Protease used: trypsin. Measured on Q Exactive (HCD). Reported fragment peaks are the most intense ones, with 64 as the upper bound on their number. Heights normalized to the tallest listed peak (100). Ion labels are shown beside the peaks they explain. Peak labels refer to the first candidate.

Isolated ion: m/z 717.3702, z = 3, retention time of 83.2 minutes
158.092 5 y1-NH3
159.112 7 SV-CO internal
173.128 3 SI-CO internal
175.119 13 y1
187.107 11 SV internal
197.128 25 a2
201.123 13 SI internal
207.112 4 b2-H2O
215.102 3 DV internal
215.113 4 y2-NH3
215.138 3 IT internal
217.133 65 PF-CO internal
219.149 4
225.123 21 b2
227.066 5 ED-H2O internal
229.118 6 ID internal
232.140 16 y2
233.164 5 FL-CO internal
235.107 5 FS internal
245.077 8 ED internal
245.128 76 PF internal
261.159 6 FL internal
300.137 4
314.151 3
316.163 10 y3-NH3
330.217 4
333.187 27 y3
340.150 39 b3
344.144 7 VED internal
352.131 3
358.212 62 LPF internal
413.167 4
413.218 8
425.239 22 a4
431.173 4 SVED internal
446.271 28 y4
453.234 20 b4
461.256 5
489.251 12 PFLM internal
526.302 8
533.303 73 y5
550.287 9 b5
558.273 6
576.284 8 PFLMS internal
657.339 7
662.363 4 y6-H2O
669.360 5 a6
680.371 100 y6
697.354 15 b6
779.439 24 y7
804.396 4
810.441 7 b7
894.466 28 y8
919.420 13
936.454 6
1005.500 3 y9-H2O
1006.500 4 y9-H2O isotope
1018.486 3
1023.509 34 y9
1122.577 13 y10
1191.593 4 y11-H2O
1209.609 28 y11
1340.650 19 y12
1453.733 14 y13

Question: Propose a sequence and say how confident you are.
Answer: (pyro)-QIDLPFLMSVEDVFSITGR
Match confidence: 90%
Alternative assignments: none found

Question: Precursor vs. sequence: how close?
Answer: The expected m/z is 717.3661, making the error +5.7 ppm.

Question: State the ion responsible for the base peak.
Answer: Peak at m/z 680.371, assigned y6: the last 6 residues (FSITGR), charge 1+.

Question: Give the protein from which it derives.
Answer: Elongation factor Tu (tuf, L7VVM9, Thermoclostridium stercorarium), residues 213 to 231.